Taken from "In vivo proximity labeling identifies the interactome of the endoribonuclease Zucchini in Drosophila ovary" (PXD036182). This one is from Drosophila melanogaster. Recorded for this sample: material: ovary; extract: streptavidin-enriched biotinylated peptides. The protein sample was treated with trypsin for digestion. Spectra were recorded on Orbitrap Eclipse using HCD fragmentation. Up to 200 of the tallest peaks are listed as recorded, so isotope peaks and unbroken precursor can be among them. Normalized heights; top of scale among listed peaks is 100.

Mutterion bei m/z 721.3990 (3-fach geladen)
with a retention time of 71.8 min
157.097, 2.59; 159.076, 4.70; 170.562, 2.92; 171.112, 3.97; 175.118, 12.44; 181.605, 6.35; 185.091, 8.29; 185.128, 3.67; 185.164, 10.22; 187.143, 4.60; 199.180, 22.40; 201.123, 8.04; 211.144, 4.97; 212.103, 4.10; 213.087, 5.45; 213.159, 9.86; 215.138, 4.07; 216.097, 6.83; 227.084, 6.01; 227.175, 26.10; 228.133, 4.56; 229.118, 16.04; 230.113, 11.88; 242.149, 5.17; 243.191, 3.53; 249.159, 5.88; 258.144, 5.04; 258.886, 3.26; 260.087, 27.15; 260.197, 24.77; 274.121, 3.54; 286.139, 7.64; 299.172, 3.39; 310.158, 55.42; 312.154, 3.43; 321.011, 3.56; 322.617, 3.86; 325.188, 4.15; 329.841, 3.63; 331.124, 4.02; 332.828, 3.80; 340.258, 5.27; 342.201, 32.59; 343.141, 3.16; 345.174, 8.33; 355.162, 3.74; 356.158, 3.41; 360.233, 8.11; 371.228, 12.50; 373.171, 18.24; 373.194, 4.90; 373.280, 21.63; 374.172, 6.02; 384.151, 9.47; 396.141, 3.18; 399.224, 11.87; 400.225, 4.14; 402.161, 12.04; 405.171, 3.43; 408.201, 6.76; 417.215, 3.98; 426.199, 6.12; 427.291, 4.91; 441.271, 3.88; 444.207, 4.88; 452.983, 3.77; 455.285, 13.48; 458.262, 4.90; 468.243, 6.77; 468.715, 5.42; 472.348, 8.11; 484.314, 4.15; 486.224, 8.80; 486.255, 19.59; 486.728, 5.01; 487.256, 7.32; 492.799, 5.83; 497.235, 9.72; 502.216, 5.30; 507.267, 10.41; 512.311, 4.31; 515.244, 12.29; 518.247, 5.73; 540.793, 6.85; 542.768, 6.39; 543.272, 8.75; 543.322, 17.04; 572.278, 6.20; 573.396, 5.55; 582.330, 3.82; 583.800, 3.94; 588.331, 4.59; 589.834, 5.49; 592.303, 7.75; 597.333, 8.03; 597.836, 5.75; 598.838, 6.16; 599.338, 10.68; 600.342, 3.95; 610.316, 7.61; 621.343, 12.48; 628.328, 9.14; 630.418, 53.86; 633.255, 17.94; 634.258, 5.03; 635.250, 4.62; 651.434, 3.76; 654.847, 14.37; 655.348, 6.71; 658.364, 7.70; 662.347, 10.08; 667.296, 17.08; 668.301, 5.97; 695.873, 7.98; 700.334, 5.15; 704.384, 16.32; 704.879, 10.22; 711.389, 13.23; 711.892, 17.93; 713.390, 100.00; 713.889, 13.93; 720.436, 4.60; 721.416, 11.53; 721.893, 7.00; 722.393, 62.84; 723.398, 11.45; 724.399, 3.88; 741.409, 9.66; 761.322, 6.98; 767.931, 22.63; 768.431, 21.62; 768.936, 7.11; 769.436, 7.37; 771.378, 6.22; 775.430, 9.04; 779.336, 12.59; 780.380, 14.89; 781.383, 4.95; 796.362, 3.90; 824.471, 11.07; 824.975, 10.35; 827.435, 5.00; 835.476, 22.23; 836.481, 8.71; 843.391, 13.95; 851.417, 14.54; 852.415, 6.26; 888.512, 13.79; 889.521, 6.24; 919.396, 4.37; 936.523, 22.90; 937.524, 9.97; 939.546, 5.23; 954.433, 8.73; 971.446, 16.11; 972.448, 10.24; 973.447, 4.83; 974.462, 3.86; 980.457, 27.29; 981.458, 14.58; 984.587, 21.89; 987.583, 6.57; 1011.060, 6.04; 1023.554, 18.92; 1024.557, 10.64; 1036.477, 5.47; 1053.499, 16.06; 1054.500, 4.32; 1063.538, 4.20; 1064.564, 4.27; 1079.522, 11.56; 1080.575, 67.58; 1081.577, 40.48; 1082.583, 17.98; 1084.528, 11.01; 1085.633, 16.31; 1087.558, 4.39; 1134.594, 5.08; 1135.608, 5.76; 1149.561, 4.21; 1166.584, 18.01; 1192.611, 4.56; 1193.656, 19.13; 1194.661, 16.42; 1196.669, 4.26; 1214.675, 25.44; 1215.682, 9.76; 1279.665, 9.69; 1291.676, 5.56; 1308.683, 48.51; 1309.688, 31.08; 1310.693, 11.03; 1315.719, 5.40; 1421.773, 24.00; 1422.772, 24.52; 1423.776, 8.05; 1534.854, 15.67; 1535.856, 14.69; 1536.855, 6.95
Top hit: AASGDLIIIDLGSTLTNFK[Carbamidomethyl]R
Certainty: probable, 90%
Formula: C95H160N26O31
Mass error: +0.4 ppm
Explained intensity: 39%
Bonds covered: 14 of 19
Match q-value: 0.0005
Annotation: y1 175.12 | y2 360.23 | y4 621.34 | y6 835.48 | y7 936.52 | y8 1023.55 | y9 1080.58 | y9 2+ 540.79 | y10 1193.66 | y10 2+ 597.33 | y11 1308.68 | y11 2+ 654.85 | y12 1421.77 | y12 2+ 711.39 | y13 1534.85 | y13 2+ 767.93 | y14 2+ 824.47 | b3 230.11 | b5 402.16 | b6 515.24 | b7 628.33 | b8 741.41 | y5-H2O 704.38 | y10-H2O 2+ 588.33 | b3-H2O 212.10 | b5-H2O 384.15 | b6-H2O 497.24 | b7-H2O 610.32 | b15-H2O 1422.77 | int(ASG) 216.10 | int(LGS) 258.14 | int(SGD) 260.09 | int(GDL) 286.14 | int(ASGD) 331.12 | int(LII) 340.26 | int(DLI) 342.20 | int(SGDL) 373.17 | int(GDLI) 399.22 | int(DLII) 455.29 | int(SGDL) iso1 374.17 | int(GDLI) iso1 400.23 | y10 2+ iso1 597.84 | y11 2+ iso1 655.35 | y12 2+ iso1 711.89 | y13 2+ iso1 768.43 | y13 2+ iso2 768.94 | y13 2+ iso3 769.44 | y14 2+ iso1 824.98 | y6 iso1 836.48 | y7 iso1 937.52 | y8 iso1 1024.56 | y9 iso1 1081.58 | y9 iso2 1082.58 | y10 iso1 1194.66 | y11 iso1 1309.69 | y11 iso2 1310.69 | b15-H2O iso1 1423.78 | y13 iso1 1535.86 | y13 iso2 1536.86